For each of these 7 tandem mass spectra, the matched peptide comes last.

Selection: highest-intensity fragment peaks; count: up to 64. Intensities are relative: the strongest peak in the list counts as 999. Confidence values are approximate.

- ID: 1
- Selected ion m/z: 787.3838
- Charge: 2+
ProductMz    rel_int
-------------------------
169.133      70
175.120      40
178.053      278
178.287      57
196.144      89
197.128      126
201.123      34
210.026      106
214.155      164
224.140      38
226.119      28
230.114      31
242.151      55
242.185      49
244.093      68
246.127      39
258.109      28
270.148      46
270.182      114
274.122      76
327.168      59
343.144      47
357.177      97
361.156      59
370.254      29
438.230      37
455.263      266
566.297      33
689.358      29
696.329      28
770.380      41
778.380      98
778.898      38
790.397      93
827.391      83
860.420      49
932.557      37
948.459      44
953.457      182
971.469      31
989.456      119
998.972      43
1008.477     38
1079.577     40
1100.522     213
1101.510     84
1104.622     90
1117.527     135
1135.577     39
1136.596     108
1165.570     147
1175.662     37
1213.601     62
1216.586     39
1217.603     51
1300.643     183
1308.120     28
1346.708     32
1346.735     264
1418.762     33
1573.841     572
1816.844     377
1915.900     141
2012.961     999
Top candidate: LC[Carbamidomethyl]SLFYTNEEVAK
Confidence: 0.90
Could also be: none found
Annotation: 689.36 (y6) | 790.40 (y7) | 953.46 (y8) | 1100.52 (y9) | 1213.60 (y10) | 1300.64 (y11) | 274.12 (b2) | 361.16 (b3) | 201.12 (y2-17) | 343.14 (b3-18) | 246.13 (a2) | 778.38 (p-18^2)

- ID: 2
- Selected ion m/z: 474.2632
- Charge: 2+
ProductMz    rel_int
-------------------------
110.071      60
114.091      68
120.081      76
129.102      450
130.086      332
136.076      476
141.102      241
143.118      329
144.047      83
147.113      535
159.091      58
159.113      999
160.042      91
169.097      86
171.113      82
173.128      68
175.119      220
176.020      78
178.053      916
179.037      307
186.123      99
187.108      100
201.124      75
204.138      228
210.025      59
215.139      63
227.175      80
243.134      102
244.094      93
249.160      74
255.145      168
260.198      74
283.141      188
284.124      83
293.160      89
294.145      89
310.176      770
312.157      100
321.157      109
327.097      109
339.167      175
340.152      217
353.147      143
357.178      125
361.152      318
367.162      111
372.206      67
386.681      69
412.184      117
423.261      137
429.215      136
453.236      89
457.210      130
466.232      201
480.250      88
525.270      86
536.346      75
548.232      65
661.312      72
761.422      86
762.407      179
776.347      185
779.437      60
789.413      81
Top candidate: S[Dehydrated]VNELIYK
Confidence: 0.85
Could also be: none found
Annotation: 147.11 (y1) | 310.18 (y2) | 423.26 (y3) | 536.35 (y4) | 779.44 (y6) | 169.10 (b2) | 283.14 (b3) | 412.18 (b4) | 525.27 (b5) | 129.10 (y1-18) | 130.09 (y1-17) | 761.42 (y6-18) | 762.41 (y6-17) | 141.10 (a2) | 255.15 (a3) | 339.17 (internal NEL-18) | 357.18 (internal NEL) | 136.08 (Imm-Y)

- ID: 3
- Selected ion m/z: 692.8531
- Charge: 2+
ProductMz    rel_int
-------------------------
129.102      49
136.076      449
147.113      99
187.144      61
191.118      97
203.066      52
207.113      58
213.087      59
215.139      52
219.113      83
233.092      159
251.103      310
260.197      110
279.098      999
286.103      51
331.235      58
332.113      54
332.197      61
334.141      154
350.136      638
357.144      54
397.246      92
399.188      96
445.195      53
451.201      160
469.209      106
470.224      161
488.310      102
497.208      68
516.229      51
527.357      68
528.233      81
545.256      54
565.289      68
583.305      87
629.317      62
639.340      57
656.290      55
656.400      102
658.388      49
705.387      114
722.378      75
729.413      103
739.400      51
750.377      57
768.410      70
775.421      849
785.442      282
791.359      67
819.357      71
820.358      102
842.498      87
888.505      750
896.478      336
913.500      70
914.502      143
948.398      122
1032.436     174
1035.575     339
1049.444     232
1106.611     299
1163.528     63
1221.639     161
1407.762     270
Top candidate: YDAFLASES[Formyl]LIK
Confidence: 0.85
Could also be: none found
Annotation: 147.11 (y1) | 260.20 (y2) | 488.31 (y4) | 775.42 (y7) | 888.51 (y8) | 1035.58 (y9) | 1106.61 (y10) | 1221.64 (y11) | 279.10 (b2) | 350.14 (b3) | 497.21 (b4) | 129.10 (y1-18) | 251.10 (a2) | 469.21 (a4) | 191.12 (internal AF-28) | 219.11 (internal AF) | 332.20 (internal AFL) | 334.14 (internal DAF) | 445.20 (internal SES[Formyl]L) | 136.08 (Imm-Y)

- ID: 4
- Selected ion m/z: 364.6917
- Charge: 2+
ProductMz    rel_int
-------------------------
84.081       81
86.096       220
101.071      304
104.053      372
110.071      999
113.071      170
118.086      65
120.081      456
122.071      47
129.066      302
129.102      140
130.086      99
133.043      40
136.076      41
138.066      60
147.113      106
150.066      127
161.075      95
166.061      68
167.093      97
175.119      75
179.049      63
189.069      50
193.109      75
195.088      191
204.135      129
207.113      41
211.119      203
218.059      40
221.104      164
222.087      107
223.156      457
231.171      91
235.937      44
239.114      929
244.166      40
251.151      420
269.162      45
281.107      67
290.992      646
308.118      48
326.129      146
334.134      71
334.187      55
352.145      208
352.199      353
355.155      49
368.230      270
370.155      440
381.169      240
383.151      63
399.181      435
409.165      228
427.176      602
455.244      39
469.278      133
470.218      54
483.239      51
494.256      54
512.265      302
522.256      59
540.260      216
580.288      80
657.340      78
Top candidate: AGMTHIV
Confidence: 0.85
Could also be: none found
Annotation: 118.09 (y1) | 231.17 (y2) | 368.23 (y3) | 469.28 (y4) | 657.34 (y6) | 129.07 (b2) | 101.07 (a2) | 334.19 (internal THI-18) | 352.15 (internal MTH-18) | 352.20 (internal THI) | 370.16 (internal MTH) | 427.18 (internal GMTH) | 483.24 (internal MTHI) | 86.10 (Imm-L/I) | 104.05 (Imm-M) | 110.07 (Imm-H)

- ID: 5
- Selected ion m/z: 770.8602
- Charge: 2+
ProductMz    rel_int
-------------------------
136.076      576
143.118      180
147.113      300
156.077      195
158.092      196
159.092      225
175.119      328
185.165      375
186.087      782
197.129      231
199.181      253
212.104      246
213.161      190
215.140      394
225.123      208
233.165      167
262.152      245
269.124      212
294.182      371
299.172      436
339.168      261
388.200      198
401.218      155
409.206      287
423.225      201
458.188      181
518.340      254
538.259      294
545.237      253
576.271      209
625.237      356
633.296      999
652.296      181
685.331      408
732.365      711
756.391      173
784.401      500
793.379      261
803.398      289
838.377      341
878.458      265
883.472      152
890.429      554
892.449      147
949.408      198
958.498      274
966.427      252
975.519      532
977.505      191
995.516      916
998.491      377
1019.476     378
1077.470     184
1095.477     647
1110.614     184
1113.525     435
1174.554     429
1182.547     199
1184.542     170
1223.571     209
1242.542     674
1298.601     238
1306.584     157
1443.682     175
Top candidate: ANLFEQWNEDFK
Confidence: 0.99
Could also be: none found
Annotation: 147.11 (y1) | 294.18 (y2) | 409.21 (y3) | 538.26 (y4) | 652.30 (y5) | 838.38 (y6) | 966.43 (y7) | 1095.48 (y8) | 1242.54 (y9) | 186.09 (b2) | 299.17 (b3) | 949.41 (y7-17) | 1077.47 (y8-18) | 685.33 (b6-18) | 158.09 (a2) | 159.09 (Imm-W)

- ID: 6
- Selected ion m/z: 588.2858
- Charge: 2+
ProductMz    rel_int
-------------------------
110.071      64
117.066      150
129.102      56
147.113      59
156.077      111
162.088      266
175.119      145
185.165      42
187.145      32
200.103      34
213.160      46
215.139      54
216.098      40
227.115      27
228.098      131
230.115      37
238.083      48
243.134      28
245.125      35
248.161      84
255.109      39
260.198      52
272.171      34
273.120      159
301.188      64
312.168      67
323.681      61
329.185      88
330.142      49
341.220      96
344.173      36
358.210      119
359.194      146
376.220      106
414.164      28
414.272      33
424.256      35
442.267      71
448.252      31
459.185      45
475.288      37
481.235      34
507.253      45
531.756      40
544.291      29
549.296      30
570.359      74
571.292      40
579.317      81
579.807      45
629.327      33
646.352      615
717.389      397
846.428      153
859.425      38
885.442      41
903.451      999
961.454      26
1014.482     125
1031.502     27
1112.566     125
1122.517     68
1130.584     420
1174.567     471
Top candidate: [Carbamidomethyl]-SQGEAPTTTAR
Confidence: 0.85
Could also be: none found
Annotation: 175.12 (y1) | 448.25 (y4) | 549.30 (y5) | 646.35 (y6) | 323.68 (y6^2) | 717.39 (y7) | 359.19 (y7^2) | 846.43 (y8) | 903.45 (y9) | 1031.50 (y10) | 273.12 (b2) | 330.14 (b3) | 459.19 (b4) | 629.33 (y6-17) | 885.44 (y9-18) | 1014.48 (y10-17) | 507.25 (y10-18^2) | 255.11 (b2-18) | 117.07 (a1) | 245.13 (a2)

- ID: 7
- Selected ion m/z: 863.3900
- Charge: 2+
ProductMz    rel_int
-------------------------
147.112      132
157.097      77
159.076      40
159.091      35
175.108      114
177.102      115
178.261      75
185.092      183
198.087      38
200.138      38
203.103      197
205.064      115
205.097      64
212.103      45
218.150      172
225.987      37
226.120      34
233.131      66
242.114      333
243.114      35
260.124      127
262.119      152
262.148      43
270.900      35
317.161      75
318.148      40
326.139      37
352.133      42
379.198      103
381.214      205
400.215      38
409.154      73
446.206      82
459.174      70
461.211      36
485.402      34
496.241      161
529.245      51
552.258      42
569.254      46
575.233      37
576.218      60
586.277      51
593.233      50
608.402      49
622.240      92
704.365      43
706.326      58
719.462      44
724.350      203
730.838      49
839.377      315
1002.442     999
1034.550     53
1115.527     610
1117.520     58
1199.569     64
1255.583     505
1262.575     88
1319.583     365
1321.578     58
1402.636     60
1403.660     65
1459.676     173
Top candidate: TTGFGM[Oxidation]IYDS[Formyl]LDYAK
Confidence: 0.90
Could also be: none found
Annotation: 147.11 (y1) | 218.15 (y2) | 381.21 (y3) | 496.24 (y4) | 724.35 (y6) | 839.38 (y7) | 1115.53 (y9) | 1319.58 (y11) | 203.10 (b2) | 260.12 (b3) | 200.14 (y2-18) | 1255.58 (y11-64) | 1459.68 (y13-64) | 185.09 (b2-18) | 242.11 (b3-18) | 446.21 (b5-18) | 593.23 (b6-18) | 706.33 (b7-18) | 175.11 (a2) | 159.08 (internal TG) | 177.10 (internal GF-28) | 205.06 (internal GM[Oxidation]) | 205.10 (internal GF) | 262.12 (internal GFG) | 318.15 (internal GM[Oxidation]I) | 352.13 (internal FGM[Oxidation]) | 409.15 (internal GFGM[Oxidation]) | 459.17 (internal DS[Formyl]LD)

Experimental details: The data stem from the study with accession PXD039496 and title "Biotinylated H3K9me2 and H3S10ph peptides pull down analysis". Sample species: Mus musculus. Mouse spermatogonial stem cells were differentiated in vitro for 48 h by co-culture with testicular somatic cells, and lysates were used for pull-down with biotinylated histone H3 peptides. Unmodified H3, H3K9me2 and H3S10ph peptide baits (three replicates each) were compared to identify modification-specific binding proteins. For digestion, trypsin was used. The measurements were made on Orbitrap Fusion Lumos. Multiply charged fragments may be listed at their singly charged m/z, since the data were charge-deconvoluted.